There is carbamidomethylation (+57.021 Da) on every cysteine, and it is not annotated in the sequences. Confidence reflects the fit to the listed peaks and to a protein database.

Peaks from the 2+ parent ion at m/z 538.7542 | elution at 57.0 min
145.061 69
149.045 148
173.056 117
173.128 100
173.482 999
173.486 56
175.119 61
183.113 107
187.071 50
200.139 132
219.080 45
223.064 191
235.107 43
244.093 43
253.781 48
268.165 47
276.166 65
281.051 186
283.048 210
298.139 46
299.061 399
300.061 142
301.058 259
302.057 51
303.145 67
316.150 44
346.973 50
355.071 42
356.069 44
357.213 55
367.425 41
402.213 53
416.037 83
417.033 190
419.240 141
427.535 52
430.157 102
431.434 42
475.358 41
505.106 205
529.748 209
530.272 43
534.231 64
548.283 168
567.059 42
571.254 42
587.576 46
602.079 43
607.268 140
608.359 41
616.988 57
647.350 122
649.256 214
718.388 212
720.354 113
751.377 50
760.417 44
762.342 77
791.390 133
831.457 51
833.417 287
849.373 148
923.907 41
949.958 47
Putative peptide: DGADAVEPFR
Estimated confidence: firm, 99%
PTMs: none
Error: +0.4 ppm
Explained intensity: 22%
Bond coverage: 7 of 9
Taxon: Chlamydomonas reinhardtii
Neutral mass: 1075.494 Da
Order not shown by the fragments: D1-G2, P8-F9
Fragment matches: [(175.119, "y1"), (419.240, "y3"), (548.283, "y4"), (647.350, "y5"), (718.388, "y6"), (833.417, "y7"), (173.056, "b2"), (244.093, "b3"), (430.157, "b5"), (402.213, "y3-NH3"), (530.272, "y4-H2O"), (145.061, "a2"), (529.748, "prec-H2O++")]

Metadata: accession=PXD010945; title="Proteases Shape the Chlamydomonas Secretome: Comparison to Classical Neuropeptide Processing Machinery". The sample was sourced from Chlamydomonas reinhardtii. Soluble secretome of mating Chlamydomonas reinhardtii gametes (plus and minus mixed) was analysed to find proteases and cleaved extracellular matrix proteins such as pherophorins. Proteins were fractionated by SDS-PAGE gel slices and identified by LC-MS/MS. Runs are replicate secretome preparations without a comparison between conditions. Sample details: material: soluble secretome of mating gametes; extract: SDS-PAGE gel slice, tryptic digest. Peptides were generated by digestion with trypsin. Acquired on Orbitrap Fusion with HCD.